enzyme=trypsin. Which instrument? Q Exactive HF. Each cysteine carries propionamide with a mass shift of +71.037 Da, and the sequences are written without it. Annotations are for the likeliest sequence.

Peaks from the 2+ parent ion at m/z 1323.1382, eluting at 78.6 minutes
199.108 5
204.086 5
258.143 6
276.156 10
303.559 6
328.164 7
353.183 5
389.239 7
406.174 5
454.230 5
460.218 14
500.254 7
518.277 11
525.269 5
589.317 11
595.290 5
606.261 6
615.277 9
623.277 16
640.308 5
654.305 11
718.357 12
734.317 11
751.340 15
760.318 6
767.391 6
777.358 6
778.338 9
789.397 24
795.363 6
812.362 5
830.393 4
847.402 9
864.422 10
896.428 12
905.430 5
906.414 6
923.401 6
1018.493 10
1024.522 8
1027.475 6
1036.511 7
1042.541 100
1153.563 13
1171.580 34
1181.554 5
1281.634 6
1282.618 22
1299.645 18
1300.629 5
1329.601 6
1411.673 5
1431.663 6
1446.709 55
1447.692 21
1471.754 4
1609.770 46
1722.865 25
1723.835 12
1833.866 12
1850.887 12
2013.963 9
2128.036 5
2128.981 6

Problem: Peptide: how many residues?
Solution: Its length is 23 residues.

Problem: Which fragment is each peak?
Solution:
  276.156 y2 +EK
  389.239 y3 +L
  518.277 y4 +E
  589.317 y5 +A
  718.357 y6 +E
  789.397 y7 +A
  1042.541 y10 +PGV
  1171.580 y11 +E
  1299.645 y12 +Q
  1446.709 y13 +F
  1609.770 y14 +Y
  1722.865 y15 +L
  1850.887 y16 +Q
  2013.963 y17 +Y
  795.363 b7
  1036.511 b9 +QL
  2128.036 b19
  258.143 y2-H2O
  1024.522 y10-H2O
  1153.563 y11-H2O
  1281.634 y12-H2O
  1282.618 y12-NH3
  1833.866 y16-NH3
  353.183 b4-H2O
  500.254 b5-H2O
  615.277 b6-NH3
  777.358 b7-H2O
  778.338 b7-NH3
  905.430 b8-H2O
  906.414 b8-NH3
  1018.493 b9-H2O
  1181.554 b10-H2O
  1329.601 b11-NH3
  199.108 internal-TP
  406.174 internal-NYQ
  454.230 internal-PGVAE
  460.218 internal-PTFN
  525.269 internal-PGVAEA
  623.277 internal-PTFNY
  751.340 internal-PTFNYQ

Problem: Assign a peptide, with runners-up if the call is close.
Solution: {"ATPTFNYQLYFQEPGVAEAELEK": "near certain, 99%"}